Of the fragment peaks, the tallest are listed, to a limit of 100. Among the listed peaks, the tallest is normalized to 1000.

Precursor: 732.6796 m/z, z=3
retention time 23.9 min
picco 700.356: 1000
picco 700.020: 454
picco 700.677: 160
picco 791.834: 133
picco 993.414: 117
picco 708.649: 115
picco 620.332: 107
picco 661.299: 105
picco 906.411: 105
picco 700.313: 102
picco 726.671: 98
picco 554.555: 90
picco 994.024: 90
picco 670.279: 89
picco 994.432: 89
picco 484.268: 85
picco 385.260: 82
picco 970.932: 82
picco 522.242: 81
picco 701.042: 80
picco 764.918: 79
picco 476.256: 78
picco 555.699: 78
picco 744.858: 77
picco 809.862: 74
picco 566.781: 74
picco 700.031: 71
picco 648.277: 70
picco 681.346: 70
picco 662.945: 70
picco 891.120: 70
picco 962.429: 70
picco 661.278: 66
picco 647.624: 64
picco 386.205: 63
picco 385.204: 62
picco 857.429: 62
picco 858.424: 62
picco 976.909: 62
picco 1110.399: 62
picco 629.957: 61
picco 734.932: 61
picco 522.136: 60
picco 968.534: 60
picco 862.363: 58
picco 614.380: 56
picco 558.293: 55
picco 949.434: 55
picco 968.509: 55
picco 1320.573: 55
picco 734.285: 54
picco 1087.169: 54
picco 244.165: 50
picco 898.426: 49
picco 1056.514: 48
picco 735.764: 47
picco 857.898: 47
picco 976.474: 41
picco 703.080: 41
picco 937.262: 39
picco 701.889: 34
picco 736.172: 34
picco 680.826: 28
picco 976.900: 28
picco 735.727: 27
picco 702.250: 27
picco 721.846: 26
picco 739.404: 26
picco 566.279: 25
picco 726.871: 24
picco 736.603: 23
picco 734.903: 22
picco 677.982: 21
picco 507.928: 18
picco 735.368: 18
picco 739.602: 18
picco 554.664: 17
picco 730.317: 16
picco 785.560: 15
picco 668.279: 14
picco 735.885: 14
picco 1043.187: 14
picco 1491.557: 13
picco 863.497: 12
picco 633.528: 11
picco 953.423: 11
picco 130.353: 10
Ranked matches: {"AALEPKES[+79.9663]RS[+79.9663]PQQSAALPR": "toss-up, 60%", "AALEPKESRS[+79.9663]PQQS[+79.9663]AALPR": "toss-up, 40%"}
Source protein: Condensin-2 complex subunit H2 (NCAPH2, Q6IBW4)
Residues: 275-293
Taxon: Homo sapiens
Precursor neutral mass: 2195.017 Da
Peak assignments (top candidate): [(385.204, "b4"), (385.260, "y3"), (484.268, "y9(2+)"), (647.624, "y16(3+)"), (700.020, "p-H3PO4(3+)"), (700.356, "p-H3PO4(3+) iso1"), (726.671, "p-H2O(3+)"), (739.404, "b7"), (744.858, "y13-H3PO4(2+)"), (791.834, "b13(2+)"), (857.429, "y15-H3PO4(2+)"), (857.898, "y14(2+)"), (862.363, "b15-NH3(2+)"), (906.411, "b8"), (962.429, "y16-NH3(2+)"), (970.932, "y16(2+)")]

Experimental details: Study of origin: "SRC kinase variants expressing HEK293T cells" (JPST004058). Sample source (organism): Homo sapiens. The sample was digested using trypsin.